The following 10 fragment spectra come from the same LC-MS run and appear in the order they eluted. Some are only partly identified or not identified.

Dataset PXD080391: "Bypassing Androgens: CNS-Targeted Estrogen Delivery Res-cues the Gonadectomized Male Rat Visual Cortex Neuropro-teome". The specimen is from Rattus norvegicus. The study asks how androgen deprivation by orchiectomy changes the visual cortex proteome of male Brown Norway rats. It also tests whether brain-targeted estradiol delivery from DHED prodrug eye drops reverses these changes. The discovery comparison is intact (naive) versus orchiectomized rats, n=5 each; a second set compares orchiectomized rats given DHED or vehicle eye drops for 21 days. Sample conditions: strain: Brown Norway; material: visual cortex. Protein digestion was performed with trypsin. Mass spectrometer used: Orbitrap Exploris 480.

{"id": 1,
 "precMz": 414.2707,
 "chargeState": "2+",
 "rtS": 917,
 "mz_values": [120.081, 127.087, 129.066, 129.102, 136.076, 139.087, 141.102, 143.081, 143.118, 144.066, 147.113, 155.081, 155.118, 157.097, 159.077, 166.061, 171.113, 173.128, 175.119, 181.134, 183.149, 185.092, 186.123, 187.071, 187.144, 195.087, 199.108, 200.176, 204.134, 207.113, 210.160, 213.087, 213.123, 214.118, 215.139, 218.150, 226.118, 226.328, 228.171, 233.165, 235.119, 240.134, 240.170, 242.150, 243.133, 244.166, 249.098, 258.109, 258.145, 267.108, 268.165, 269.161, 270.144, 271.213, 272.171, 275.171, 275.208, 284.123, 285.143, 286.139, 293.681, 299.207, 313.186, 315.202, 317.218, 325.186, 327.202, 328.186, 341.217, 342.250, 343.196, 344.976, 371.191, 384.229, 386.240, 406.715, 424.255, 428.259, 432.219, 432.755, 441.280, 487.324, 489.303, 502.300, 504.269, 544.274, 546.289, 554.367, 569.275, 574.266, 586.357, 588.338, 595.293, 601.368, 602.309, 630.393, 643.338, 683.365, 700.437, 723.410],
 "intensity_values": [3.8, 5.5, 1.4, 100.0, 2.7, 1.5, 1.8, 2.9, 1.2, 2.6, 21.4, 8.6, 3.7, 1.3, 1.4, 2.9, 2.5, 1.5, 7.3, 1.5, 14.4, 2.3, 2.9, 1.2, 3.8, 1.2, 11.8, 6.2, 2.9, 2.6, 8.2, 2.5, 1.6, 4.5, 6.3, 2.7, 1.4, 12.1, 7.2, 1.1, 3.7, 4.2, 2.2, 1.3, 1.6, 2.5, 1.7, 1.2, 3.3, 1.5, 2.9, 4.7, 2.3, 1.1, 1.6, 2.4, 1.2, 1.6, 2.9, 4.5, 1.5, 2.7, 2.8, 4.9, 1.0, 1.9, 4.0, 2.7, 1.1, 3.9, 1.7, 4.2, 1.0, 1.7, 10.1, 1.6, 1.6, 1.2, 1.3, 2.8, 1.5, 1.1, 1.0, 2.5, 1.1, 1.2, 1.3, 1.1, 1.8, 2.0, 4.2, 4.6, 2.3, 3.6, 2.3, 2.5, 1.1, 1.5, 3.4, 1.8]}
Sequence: no confident match

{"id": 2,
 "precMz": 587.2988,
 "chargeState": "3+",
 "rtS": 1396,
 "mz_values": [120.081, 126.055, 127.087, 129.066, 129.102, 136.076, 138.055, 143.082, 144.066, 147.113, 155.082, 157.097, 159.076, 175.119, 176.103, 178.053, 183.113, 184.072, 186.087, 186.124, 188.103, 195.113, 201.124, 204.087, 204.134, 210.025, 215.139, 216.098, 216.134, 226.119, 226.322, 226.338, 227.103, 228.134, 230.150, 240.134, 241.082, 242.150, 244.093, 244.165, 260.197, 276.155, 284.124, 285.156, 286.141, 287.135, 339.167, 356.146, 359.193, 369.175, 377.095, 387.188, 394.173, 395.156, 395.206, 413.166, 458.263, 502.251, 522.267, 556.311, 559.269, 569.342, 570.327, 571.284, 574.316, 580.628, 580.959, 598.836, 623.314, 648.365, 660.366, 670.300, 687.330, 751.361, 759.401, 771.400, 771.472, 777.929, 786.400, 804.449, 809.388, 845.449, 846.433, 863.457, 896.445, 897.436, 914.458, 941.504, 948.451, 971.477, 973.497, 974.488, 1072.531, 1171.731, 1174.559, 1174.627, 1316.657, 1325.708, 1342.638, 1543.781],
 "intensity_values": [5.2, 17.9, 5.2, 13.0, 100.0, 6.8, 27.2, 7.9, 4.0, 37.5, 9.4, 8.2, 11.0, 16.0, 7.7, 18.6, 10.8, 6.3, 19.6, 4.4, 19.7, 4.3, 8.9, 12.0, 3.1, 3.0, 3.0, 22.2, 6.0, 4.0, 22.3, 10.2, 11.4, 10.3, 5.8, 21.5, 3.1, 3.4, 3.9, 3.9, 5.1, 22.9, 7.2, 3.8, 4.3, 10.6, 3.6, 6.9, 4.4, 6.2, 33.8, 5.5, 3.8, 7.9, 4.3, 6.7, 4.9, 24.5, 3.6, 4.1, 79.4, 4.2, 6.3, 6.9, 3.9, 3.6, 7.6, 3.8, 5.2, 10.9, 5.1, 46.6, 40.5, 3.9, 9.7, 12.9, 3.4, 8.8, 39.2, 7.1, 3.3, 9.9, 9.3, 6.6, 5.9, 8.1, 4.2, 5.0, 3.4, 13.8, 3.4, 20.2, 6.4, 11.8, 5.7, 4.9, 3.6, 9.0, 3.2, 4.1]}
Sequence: NTSKGTVTGQVQGPEEK, high
Chemical formula: C72H122N22O29; Error: -0.1 ppm; Protein: Acylphosphatase-2 (Acyp2, P35745)
Assigned peaks:
  129.102 y1-H2O
  559.269 y5
  670.300 y6-NH3
  687.330 y6
  786.400 y7
  147.113 y1
  502.251 y4
  276.155 y2
  216.098 b2
  974.488 b10
  188.103 a2
  971.477 y9
  771.400 b8-H2O
  287.135 int(TGQ)
  846.433 b9
  897.436 y8-NH3
  284.124 int(GPE)
  571.284 b6-H2O
  356.146 int(PEE)
  413.166 int(GPEE)
  1072.531 y10
  896.445 y8-H2O
  387.188 y3-H2O
  359.193 int(GTVT)
  395.206 b8^2
  914.458 y8
  285.156 int(GQV)

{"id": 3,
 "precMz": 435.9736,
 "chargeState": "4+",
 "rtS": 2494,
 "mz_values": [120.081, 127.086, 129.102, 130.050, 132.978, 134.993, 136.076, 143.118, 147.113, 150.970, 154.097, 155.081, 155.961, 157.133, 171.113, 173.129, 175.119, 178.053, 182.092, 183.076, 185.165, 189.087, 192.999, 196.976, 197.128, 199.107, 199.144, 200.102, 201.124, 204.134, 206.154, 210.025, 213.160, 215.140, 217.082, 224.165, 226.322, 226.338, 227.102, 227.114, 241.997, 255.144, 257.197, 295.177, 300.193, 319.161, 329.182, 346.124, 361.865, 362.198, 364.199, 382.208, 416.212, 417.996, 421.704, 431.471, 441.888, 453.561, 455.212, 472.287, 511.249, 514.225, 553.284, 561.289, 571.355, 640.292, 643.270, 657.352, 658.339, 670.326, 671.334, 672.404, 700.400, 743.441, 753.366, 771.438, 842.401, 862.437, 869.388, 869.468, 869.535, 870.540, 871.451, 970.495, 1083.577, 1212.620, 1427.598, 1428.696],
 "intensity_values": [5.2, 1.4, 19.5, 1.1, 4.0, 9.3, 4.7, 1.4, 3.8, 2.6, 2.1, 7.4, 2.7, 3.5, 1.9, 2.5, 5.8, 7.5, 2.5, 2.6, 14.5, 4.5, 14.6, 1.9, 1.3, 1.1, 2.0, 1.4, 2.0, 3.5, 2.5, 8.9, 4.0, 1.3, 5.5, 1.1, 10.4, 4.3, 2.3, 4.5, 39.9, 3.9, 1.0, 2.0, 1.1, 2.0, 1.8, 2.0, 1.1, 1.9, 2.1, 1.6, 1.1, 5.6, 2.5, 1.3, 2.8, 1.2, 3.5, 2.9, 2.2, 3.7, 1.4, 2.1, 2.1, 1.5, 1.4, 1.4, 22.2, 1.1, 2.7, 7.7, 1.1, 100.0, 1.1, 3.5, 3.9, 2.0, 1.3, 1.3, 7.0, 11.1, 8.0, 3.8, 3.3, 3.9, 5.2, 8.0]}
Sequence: QALSEEIKKAEGTEHA, fairly high
Chemical formula: C73H121N21O28; Error: -2.1 ppm; Protein: Guanylate kinase (Guk1, A6HEY0)
Assigned peaks:
  1428.696 y13
  227.114 y2
  842.401 y8
  1212.620 y11
  970.495 y9
  514.225 y5
  1083.577 y10
  671.334 y12^2
  183.076 b2-NH3
  421.704 y8^2
  182.092 b2-H2O
  511.249 b5-H2O
  295.177 b3-H2O
  382.208 b4-H2O
  640.292 b6-H2O
  200.102 b2
  643.270 y6
  431.471 parent-H2O^4
  361.865 y10^3

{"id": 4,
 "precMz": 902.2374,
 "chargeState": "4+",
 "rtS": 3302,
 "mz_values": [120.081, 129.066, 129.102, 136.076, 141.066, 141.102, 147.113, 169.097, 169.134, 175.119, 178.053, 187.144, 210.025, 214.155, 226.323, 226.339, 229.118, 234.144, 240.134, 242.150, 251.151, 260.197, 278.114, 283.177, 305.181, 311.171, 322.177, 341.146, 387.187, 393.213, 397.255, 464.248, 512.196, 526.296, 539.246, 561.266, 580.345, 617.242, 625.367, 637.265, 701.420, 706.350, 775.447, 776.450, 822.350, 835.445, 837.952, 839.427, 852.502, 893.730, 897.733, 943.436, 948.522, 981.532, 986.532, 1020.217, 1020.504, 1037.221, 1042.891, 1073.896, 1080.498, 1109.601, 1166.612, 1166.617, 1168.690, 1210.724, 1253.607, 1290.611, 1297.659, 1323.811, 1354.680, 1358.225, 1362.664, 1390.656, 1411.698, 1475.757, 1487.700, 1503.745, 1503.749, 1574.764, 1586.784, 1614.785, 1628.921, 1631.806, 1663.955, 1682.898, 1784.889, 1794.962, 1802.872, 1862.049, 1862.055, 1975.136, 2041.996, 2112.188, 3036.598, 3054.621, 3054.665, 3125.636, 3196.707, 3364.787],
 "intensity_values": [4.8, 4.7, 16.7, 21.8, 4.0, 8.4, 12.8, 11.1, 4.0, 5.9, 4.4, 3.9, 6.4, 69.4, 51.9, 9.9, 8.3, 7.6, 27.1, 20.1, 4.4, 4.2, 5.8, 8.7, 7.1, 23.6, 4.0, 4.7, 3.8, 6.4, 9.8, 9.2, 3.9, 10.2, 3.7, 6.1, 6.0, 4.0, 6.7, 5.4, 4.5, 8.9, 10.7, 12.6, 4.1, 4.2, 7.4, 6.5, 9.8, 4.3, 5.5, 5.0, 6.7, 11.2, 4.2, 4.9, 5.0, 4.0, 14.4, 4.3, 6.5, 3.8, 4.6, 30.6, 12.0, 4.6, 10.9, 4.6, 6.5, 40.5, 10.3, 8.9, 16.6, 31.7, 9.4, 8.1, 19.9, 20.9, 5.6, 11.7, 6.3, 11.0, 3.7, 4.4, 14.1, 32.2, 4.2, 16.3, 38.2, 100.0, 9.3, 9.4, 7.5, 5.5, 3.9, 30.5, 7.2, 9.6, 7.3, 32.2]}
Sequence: QLPAAAPDKTEVTGDHIPTPQDLPQRKPSLVASK, fairly high
Chemical formula: C158H261N45O51; Error: -0.2 ppm
Assigned peaks:
  1862.049 y17
  214.155 a2
  1323.811 y12
  1682.898 y32^2
  3364.787 y32
  3054.621 y28
  240.134 int(PAA)
  311.171 int(PAAA)
  242.150 b2
  129.102 y1-H2O
  1663.955 y15
  147.113 y1
  169.097 int(PA)
  1614.785 b16-NH3
  775.447 y14-NH3^2
  3125.636 y29
  1975.136 y18
  464.248 b5-NH3
  141.102 int(PA-CO)
  229.118 int(EV)
  234.144 y2
  3196.707 y30
  305.181 y3
  393.213 b4-NH3
  2112.188 y19
  897.733 parent-H2O^4
  341.146 int(PQD)
  1210.724 y11
  701.420 y7
  1631.806 b16
  251.151 int(HI)
  986.532 y27^3
  322.177 b3-NH3
  3036.598 y28-H2O
  387.187 int(EVTG)
  539.246 int(PTPQD)

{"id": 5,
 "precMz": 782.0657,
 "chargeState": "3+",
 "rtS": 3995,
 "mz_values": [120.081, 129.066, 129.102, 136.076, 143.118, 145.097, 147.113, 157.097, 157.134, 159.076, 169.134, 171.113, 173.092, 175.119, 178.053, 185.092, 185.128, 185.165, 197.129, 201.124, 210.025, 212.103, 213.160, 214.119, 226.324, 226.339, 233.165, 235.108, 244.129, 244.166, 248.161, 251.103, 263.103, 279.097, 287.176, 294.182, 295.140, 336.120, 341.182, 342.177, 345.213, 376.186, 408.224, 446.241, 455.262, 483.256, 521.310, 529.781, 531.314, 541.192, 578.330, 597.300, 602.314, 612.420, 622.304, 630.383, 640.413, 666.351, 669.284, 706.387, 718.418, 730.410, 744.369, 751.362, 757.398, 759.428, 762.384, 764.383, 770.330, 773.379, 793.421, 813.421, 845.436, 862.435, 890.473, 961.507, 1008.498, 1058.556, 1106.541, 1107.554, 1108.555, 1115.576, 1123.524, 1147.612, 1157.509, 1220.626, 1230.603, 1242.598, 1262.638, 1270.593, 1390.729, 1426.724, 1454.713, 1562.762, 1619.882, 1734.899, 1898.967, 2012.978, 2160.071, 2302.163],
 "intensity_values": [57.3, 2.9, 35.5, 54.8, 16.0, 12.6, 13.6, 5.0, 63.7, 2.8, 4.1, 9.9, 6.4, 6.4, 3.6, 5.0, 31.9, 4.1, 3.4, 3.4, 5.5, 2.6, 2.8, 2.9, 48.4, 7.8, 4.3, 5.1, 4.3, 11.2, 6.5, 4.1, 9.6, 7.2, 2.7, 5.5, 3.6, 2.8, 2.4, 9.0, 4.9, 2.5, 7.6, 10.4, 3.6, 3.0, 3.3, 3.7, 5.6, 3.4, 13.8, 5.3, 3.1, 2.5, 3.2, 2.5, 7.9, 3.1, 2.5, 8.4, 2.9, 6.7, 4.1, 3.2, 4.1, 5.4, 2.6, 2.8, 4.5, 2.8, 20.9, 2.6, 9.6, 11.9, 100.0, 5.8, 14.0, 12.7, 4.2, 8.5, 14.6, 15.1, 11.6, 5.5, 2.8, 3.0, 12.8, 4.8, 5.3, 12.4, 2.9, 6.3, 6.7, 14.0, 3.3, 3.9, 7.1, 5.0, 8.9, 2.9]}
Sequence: ALFDYDKTKDSGLPSQGLNFK, high
Chemical formula: C106H162N26O34; Error: +0.3 ppm
Assigned peaks:
  890.473 y8
  157.134 a2
  120.081 immonium F
  136.076 immonium Y
  129.102 y1-H2O
  185.128 b2
  793.421 y7
  143.118 int(GL-CO)
  578.330 y5
  147.113 y1
  171.113 int(GL)
  263.103 int(FD)
  2160.071 y19
  706.387 y6
  408.224 y3
  279.097 int(DY)
  1454.713 b13
  1426.724 a13
  294.182 y2
  1147.612 y11
  1262.638 y12
  597.300 int(PSQGLN)
  235.108 int(FD-CO)
  185.092 int(PS)
  2012.978 y18
  157.097 int(PS-CO)
  244.129 int(DK)
  251.103 int(DY-CO)
  1734.899 y16
  541.192 int(FDYD)
  521.310 y4
  1619.882 y15
  483.256 int(PSQGL)
  1390.729 y13
  376.186 int(LFD)

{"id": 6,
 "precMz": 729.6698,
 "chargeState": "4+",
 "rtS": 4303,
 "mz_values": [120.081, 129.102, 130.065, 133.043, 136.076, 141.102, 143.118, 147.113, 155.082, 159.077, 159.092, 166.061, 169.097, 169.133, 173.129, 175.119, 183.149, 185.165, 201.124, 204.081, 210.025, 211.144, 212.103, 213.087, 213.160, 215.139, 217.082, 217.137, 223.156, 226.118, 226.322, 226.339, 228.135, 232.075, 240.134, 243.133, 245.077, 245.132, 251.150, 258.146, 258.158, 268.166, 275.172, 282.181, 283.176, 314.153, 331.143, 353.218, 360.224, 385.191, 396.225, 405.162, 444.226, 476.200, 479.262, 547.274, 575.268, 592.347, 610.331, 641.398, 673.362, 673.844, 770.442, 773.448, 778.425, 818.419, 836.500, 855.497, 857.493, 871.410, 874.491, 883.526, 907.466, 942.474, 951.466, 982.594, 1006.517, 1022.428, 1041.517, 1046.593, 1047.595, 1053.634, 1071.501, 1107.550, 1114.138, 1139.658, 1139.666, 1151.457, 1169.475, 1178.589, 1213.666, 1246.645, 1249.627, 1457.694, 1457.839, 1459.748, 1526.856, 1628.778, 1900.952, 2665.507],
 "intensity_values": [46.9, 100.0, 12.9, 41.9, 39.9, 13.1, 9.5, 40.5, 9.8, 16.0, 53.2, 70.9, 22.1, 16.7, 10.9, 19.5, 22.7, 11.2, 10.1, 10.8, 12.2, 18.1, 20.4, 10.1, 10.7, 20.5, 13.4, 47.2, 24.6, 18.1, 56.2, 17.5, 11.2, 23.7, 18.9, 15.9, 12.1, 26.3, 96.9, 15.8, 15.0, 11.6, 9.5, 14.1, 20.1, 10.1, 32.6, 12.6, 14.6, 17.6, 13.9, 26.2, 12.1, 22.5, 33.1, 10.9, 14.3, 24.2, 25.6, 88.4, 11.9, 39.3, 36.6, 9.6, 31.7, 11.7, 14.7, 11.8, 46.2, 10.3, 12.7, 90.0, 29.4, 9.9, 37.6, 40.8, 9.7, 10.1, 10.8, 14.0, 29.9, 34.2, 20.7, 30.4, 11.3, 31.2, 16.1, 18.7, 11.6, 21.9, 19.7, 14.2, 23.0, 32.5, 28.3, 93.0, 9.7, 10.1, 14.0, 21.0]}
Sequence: IHPVDKLTIQGLKDFAPGKPLNC(+57.02)IIK, low
Assigned peaks:
  129.102 y1-H2O
  251.150 b2
  120.081 immonium F
  857.493 y7
  133.043 immonium C(cam)
  147.113 y1
  1139.658 y10
  223.156 a2
  2665.507 y24
  673.362 b6-NH3
Another precursor seems to contribute: EDESAAHQATEIEWLGFQK, 3+, precursor 730.34. Ions: b2 245.077, y2 275.172, y4 479.262, y5 592.347, y6 778.425, y7 907.466, b11 1169.475

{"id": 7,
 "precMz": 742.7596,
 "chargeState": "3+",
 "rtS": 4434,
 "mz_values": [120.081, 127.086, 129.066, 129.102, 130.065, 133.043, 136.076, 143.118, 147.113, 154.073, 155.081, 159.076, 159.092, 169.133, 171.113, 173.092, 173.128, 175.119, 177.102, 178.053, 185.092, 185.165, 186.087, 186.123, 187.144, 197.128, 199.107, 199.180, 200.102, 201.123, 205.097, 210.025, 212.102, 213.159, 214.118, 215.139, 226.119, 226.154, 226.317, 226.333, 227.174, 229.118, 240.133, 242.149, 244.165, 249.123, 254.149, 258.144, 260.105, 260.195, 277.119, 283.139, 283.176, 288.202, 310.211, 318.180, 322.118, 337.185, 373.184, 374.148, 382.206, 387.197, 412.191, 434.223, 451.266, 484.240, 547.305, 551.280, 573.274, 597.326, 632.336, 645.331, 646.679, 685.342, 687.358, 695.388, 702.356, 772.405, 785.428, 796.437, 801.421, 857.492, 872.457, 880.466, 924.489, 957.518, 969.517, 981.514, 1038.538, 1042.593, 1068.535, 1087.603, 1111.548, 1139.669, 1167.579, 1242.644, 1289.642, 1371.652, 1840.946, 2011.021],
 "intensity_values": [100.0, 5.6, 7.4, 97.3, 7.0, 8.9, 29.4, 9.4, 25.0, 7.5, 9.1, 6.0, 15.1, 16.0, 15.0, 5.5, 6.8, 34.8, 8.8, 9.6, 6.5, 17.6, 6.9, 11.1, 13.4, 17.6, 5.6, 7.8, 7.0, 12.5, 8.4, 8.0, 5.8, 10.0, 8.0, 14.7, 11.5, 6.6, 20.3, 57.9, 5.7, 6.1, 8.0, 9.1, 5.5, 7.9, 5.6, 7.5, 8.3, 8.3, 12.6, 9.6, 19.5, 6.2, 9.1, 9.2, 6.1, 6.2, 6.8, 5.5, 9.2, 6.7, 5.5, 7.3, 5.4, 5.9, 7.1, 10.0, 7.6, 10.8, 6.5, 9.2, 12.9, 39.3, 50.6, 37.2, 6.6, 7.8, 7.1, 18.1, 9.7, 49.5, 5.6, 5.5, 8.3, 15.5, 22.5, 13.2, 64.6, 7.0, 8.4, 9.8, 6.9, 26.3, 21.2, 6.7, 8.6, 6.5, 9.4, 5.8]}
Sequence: LTIQGLKDFAPGKPLNC(+57.02)IIK, fairly high
Chemical formula: C102H172N26O27S; Error: -1.6 ppm; Protein: Aconitate hydratase, mitochondrial (Aco2, Q9ER34)
Assigned peaks:
  120.081 immonium F
  129.102 y1-H2O
  857.492 y7
  1139.669 y10
  147.113 y1
  197.128 b2-H2O
  215.139 b2
  187.144 y3^2
  1087.603 b10
  310.211 b3-H2O
  133.043 immonium C(cam)
  260.195 y2
  1042.593 y9

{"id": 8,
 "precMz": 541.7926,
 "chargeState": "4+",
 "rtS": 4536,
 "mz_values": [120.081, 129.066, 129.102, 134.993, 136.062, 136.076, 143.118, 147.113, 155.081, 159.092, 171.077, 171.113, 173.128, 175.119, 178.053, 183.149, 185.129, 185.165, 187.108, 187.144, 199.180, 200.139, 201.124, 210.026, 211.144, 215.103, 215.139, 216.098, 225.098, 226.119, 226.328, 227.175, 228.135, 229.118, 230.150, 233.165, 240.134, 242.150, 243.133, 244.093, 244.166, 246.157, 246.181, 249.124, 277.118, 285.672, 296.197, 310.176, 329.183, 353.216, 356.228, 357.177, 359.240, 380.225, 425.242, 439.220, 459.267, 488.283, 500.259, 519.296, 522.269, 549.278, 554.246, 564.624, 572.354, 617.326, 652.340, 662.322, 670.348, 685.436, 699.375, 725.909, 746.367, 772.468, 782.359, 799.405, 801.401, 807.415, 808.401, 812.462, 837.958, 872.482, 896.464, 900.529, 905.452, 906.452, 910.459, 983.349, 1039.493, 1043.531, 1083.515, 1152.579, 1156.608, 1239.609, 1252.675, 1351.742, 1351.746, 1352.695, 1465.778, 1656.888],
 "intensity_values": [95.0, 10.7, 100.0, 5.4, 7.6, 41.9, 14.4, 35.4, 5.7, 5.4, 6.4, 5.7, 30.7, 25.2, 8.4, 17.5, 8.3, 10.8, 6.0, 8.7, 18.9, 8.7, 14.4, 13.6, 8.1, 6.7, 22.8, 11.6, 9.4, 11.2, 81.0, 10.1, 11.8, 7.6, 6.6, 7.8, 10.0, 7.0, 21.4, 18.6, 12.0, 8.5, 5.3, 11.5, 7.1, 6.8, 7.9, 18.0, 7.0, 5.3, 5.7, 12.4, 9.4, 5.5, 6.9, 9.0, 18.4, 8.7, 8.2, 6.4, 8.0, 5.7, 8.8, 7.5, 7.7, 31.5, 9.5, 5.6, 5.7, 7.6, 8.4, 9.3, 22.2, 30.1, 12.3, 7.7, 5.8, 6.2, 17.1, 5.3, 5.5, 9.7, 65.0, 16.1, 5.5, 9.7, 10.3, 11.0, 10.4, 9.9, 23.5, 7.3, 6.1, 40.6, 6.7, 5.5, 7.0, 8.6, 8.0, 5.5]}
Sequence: NKLQSQLLSIEKEVDEYK, high
Chemical formula: C95H158N24O33; Error: -0.5 ppm; Protein: Dynamin-1 (Dnm1, P21575)
Assigned peaks:
  129.102 y1-H2O
  136.076 immonium Y
  1239.609 y10
  147.113 y1
  310.176 y2
  782.359 y6
  226.119 b2-NH3
  1039.493 y8
  910.459 y7
  439.220 y3
  554.246 y4
  1352.695 y11
  699.375 b6
  1465.778 y12
  1152.579 y9
  329.183 int(LQS)
  356.228 b3
  812.462 b7

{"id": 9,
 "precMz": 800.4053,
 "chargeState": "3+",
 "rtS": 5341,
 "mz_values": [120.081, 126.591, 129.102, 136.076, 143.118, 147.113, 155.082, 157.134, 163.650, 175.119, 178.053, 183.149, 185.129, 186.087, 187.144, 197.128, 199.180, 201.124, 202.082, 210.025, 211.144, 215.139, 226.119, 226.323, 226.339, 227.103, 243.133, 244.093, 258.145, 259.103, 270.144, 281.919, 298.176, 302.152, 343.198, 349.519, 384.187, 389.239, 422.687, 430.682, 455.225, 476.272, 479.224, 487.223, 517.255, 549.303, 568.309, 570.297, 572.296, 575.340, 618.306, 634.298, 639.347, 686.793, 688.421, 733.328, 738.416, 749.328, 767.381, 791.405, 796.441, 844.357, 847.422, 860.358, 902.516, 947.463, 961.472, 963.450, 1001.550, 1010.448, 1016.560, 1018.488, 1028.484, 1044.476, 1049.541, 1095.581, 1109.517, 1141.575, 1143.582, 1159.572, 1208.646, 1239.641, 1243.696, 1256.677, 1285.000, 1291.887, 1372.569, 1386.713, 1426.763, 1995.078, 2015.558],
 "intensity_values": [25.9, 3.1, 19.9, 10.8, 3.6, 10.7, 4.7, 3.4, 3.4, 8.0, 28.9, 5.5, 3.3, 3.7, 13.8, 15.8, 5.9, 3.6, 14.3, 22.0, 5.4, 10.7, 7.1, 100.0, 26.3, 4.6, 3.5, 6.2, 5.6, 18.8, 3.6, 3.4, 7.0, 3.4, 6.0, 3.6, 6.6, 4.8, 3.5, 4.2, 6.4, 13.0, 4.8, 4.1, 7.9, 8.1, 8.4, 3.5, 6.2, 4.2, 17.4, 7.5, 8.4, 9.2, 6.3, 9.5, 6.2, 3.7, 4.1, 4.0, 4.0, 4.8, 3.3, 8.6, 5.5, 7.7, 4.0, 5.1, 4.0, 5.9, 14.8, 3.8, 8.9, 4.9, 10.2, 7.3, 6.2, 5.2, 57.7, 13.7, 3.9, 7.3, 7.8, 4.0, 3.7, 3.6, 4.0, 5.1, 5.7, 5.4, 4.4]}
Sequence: NSGM(+15.99)PSGAAAIAVLPVTLDTPMNR, high
Chemical formula: C101H171N29O34S2; Error: -1.8 ppm; Protein: Dihydropteridine reductase (Qdpr, P11348)
Assigned peaks:
  1143.582 y10
  259.103 b3
  618.306 y5
  202.082 b2
  733.328 y6
  860.358 b10
  175.119 y1
  517.255 y4
  947.463 y8
  1239.641 y11-NH3
  298.176 int(PVT)
  384.187 int(PSGAA)
  455.225 int(PSGAAA)
  572.296 y10^2
  1426.763 y13
  1044.476 b12
  1256.677 y11

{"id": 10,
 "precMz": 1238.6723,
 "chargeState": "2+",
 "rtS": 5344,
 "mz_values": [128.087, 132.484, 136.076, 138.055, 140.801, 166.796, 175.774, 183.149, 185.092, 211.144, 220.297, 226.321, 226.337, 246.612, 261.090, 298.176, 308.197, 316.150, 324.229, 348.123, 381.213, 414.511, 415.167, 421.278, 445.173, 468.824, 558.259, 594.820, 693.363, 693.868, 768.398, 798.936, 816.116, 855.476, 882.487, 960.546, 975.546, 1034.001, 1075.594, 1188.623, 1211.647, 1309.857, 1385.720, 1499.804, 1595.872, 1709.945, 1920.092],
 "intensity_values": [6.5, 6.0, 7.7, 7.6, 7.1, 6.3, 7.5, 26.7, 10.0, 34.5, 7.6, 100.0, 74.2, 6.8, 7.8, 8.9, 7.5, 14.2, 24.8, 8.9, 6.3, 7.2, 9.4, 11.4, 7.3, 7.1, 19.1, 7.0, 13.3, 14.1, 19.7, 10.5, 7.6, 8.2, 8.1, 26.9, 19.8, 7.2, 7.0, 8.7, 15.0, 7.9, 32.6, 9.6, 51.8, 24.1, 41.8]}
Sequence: MESPIPILPLPTPDSETEKLIR, fairly high
Chemical formula: C111H186N26O35S; Error: +0.2 ppm
Assigned peaks:
  1595.872 y14
  1385.720 y12
  324.229 int(IPI)
  975.546 y8
  768.398 b7
  558.259 b5
  693.868 y12^2 iso1
  693.363 y12^2
  421.278 int(PIPI)
  348.123 b3
  298.176 int(SPI)
  261.090 b2
  308.197 int(PIP)
  445.173 b4